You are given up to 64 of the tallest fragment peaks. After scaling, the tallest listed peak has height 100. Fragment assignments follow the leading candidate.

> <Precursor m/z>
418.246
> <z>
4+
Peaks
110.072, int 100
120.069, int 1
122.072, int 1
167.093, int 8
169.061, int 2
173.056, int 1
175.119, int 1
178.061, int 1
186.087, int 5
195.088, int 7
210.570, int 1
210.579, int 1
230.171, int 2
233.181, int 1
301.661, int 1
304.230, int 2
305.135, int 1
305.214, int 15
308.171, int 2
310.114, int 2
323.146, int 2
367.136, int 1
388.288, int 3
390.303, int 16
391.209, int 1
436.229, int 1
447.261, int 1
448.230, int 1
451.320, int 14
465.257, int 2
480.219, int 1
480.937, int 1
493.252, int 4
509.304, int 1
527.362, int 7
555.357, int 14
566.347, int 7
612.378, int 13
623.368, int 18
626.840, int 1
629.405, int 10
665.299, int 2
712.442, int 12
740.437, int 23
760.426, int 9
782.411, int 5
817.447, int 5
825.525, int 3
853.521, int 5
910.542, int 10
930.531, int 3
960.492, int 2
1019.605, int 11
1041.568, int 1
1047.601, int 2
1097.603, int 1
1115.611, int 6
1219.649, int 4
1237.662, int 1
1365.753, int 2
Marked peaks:
y1 +K[TMTpro]: 451.320
y2 +D: 566.347
y3 +G: 623.368
y4 +H: 760.426
y5 +G: 817.447
y6 +L: 930.531
y8 +GQ: 1115.611
y9^2 +H: 626.840
b2 +[TMTpro]-LH: 555.357
b3 +G: 612.378
b4 +Q: 740.437
b5 +L: 853.521
b6 +G: 910.542
b7 +H: 1047.601
b9 +GD: 1219.649
y7-17: 1041.568
y8-18: 1097.603
b6-17^2: 447.261
a1: 390.303
a2: 527.362
a4: 712.442
a5: 825.525
a7: 1019.605
internal HG-28: 167.093
internal GD: 173.056
internal GQ: 186.087
internal HG: 195.088
internal LGH: 308.171
internal HGD: 310.114
internal HGQ: 323.146
internal GHGD: 367.136
internal HGQL: 436.229
imm. H: 110.072
whole tag: 305.214
Leading candidate: [TMTpro]-LHGQLGHGDK[TMTpro] (99%)
Modifications: a TMTpro tag on the N-terminus and a TMTpro tag on K10; Calculated mass: 1668.9557 Da; Backbone bonds with an ion: 9 of 9; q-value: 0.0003; Taxon: Python bivittatus; Order not fixed by the main ion series: none

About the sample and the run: The sample was prepared from Python bivittatus. Ventricle lysed in SDS buffer, reduced/alkylated, SP3 digestion with Lys-C/trypsin, TMTpro 16-plex labelling, high-pH reversed-phase fractionation into 12 fractions, nano C18 LC on Q Exactive HF-X, HCD MS2 data-dependent top-15. Sample details: material: heart ventricle tissue; mixed: pooled feeding timepoints (TMT multiplex). For digestion, trypsin was used. Which instrument? Q Exactive HF-X. Processing: isotope clusters collapsed and converted to charge 1; other peaks left as measured.